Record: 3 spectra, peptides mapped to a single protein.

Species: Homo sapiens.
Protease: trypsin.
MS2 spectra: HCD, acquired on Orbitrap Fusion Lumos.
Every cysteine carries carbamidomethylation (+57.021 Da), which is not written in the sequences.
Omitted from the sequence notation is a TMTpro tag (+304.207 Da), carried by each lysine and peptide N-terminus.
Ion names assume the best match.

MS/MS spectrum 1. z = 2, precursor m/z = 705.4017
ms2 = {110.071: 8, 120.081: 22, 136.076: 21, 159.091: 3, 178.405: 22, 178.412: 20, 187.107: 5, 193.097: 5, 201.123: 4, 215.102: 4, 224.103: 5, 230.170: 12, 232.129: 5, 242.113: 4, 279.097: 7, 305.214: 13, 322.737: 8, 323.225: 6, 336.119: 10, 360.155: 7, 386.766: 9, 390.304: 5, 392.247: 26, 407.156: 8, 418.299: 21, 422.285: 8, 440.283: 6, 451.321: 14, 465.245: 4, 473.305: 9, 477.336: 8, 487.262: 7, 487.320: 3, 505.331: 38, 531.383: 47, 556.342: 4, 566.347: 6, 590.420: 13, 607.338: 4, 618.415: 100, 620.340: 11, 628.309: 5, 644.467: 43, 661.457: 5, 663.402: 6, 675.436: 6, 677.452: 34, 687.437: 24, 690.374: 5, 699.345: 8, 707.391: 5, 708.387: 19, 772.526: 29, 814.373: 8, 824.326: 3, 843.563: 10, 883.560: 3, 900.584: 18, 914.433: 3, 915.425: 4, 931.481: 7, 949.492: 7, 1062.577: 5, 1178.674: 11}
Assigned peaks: y2 (232.129); b1 (418.299); b2 (531.383); b3 (644.467); b4 (772.526); b5 (843.563); b6 (900.584); b8 (1178.674); y2-NH3 (215.102); b6-NH3 (883.560); a1 (390.304); internal GYD (336.119); internal AGYD (407.156); immonium Y (136.076); whole tag (305.214)
Candidate peptides:
1. LLIQAGYDVN [0.99]

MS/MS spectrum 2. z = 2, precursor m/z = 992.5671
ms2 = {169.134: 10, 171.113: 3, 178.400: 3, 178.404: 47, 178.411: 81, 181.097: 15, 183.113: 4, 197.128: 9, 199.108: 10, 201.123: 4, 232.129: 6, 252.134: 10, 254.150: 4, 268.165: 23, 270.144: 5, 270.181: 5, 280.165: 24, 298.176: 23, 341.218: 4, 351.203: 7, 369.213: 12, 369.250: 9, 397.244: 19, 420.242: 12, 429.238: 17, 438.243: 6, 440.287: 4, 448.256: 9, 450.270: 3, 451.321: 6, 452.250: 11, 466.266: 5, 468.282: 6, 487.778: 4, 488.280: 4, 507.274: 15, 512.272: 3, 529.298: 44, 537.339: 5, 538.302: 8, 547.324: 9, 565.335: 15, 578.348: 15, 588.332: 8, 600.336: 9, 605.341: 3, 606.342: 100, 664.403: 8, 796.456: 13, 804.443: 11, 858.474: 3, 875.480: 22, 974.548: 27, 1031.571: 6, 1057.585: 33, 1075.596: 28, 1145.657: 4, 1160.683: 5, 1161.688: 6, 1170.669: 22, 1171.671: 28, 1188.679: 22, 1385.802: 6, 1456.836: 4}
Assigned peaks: y2 (232.129); y5 (529.298); y6 (600.336); y8 (796.456); b1 (420.242); b2 (507.274); b3 (606.342); b5 (804.443); b6 (875.480); b7 (974.548); b8 (1075.596); b9 (1188.679); y5-NH3 (512.272); b3-H2O (588.332); b8-H2O (1057.585); b9-H2O (1170.669); a3 (578.348); a9 (1160.683); internal VP-CO (169.134); internal AV (171.113); internal PT-H2O (181.097); internal VT-H2O (183.113); internal VP (197.128); internal PT (199.108); internal VT (201.123); internal PTA-H2O (252.134); internal PVA (268.165); internal PTA (270.144); internal VPT-H2O (280.165); internal VPT (298.176); internal VPTA (369.213); internal PTVV (397.244); internal PVAPT (466.266); internal PVAPTV (565.335); a9 M+1 (1161.688); b9-H2O M+1 (1171.671)
Candidate peptides:
1. DSVPTAVTIPVAPTVVN [0.99]

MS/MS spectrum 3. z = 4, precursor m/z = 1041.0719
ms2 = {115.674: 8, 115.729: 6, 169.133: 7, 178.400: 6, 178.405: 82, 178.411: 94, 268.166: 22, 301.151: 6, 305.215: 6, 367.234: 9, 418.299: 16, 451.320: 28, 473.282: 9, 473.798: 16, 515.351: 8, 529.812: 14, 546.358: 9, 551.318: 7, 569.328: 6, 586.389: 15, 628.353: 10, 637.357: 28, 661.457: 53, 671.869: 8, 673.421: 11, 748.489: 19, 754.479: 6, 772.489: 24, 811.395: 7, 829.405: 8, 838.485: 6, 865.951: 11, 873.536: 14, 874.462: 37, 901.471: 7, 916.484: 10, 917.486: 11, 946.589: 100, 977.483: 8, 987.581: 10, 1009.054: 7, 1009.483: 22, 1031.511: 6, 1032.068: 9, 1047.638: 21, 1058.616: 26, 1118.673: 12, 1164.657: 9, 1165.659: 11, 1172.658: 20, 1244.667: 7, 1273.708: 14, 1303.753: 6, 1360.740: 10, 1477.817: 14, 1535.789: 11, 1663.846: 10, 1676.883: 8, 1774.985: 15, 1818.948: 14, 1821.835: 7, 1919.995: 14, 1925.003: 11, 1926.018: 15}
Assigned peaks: y1 (451.320); y3 (661.457); y4 (748.489); y6 (946.589); y6^2+ (473.798); y7 (1047.638); y8 (1118.673); y10 (1303.753); y12 (1477.817); y15 (1774.985); b2 (515.351); b3 (586.389); b4 (673.421); b5 (772.489); b6 (873.536); b7 (987.581); b8 (1058.616); b9 (1172.658); b10 (1273.708); b11 (1360.740); b14 (1676.883); b16 (1818.948); b5-H2O (754.479); internal APV (268.166); internal TQA (301.151); internal PVAV (367.234); internal PVAVTT (569.328); whole tag (305.215)
Candidate peptides:
1. PLASVTNANTSSTQAAPVAVTTPTVSSGQATPTSPIK [0.98]

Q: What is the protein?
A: Protein phosphatase 1 regulatory subunit 12A (PPP1R12A, O14974).

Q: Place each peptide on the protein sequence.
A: LLIQAGYDVN (217-226), PLASVTNANTSSTQAAPVAVTTPTVSSGQATPTSPIK (376-412), DSVPTAVTIPVAPTVVN (624-640).

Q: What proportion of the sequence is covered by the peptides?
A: They cover 64 of 1030 residues (6%).